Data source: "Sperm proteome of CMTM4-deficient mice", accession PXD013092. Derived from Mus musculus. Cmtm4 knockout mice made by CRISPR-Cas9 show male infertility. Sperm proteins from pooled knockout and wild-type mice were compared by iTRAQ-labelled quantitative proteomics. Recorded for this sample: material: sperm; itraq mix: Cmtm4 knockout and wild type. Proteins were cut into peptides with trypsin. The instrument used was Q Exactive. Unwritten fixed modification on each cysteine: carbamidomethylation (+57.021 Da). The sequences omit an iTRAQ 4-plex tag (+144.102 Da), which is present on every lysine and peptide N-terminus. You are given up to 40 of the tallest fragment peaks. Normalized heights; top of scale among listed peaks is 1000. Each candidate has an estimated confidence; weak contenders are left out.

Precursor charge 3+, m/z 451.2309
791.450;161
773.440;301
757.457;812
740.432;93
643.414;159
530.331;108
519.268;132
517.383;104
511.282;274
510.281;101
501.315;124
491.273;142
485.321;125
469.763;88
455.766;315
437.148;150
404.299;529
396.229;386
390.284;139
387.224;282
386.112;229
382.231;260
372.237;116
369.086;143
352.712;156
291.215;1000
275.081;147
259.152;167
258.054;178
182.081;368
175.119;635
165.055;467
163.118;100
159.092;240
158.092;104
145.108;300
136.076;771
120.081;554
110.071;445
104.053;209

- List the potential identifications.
  KTEGSFTMY [very strong, 98%]

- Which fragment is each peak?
  104.053,M immonium
120.081,F immonium
136.076,Y immonium
145.108,cleaved tag
182.081,y_1+
352.712,b_4++
387.224,b_5-H2O++
396.229,b_5++
469.763,b_6++
511.282,b_7-H2O++
773.440,b_5-H2O+
791.450,b_5+

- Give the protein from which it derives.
  Neutrophil gelatinase-associated lipocalin (Lcn2, P11672), residues 64 to 72 (not unique: other genes encoding it, 1).